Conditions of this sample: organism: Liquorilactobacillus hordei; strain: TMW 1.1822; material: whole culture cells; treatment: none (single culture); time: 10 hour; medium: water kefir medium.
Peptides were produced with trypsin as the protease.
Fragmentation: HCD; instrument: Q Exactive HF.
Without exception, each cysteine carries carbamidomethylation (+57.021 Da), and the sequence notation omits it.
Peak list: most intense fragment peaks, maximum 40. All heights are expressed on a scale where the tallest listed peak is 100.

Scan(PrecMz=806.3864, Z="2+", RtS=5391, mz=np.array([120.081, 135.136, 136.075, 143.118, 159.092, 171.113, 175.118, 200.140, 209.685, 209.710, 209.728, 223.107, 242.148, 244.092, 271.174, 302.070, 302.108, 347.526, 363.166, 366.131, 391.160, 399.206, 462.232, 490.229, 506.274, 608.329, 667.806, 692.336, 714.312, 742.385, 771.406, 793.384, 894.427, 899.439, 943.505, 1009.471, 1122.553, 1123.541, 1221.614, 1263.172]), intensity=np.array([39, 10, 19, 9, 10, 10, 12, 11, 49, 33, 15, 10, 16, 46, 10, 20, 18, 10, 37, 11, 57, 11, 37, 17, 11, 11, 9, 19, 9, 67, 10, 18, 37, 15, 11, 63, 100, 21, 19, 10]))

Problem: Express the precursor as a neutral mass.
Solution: The neutral mass is 1610.758 Da, from (m/z − 1.00728) × 2.

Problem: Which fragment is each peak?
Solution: 1122.55 = y(10), 1009.47 = y(9), 391.16 = b(4), 244.09 = b(3), 120.08 = F immonium, 894.43 = y(8), 462.23 = a(5), 363.17 = a(4), 1221.61 = y(11), 692.34 = y(6), 793.38 = y(7), 490.23 = b(5), 175.12 = y(1), 506.27 = y(4)

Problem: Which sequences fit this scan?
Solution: GADFVIDTTGESLMR - 0.99

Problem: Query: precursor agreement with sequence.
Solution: The deviation from the calculated m/z of 806.3878 is -1.7 ppm.

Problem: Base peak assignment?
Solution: The ion y(10) accounts for m/z 1122.553: the last 10 residues (IDTTGESLMR), charge 1+.

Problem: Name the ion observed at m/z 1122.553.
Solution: The peak at m/z 1122.553 is the ion y(10), which here means the last 10 residues (IDTTGESLMR), charge 1+.